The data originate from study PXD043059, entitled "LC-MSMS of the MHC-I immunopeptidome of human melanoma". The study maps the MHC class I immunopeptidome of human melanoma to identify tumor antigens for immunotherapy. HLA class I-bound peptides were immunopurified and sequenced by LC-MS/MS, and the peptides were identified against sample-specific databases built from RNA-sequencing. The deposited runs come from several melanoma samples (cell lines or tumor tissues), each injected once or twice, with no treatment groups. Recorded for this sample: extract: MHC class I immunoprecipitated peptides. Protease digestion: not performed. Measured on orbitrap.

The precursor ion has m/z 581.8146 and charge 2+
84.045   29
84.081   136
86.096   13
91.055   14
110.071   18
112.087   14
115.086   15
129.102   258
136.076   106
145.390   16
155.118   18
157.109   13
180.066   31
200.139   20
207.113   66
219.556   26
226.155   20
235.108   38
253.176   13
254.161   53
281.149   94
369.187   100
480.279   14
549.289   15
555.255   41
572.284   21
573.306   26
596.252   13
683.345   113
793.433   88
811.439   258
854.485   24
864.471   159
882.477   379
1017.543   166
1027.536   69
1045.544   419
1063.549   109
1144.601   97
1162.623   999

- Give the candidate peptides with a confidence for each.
  RPDGEKKAYV
ID confidence: firm

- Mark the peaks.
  {"84.045": "Imm-E-H2O", "84.081": "Imm-K-NH3", "112.087": "Imm-R-NH3", "136.076": "Imm-Y", "200.139": "internal-KA", "207.113": "internal-AY-CO", "235.108": "internal-AY", "254.161": "b2", "281.149": "y2", "369.187": "b3", "480.279": "y4", "555.255": "b5", "683.345": "b6", "793.433": "b7-H2O", "811.439": "b7", "854.485": "a8", "864.471": "b8-H2O", "882.477": "b8", "1017.543": "a9", "1027.536": "b9-H2O", "1045.544": "b9", "1162.623": "precursor"}

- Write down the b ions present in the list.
  b2, b3, b5, b6, b7, b8 and b9.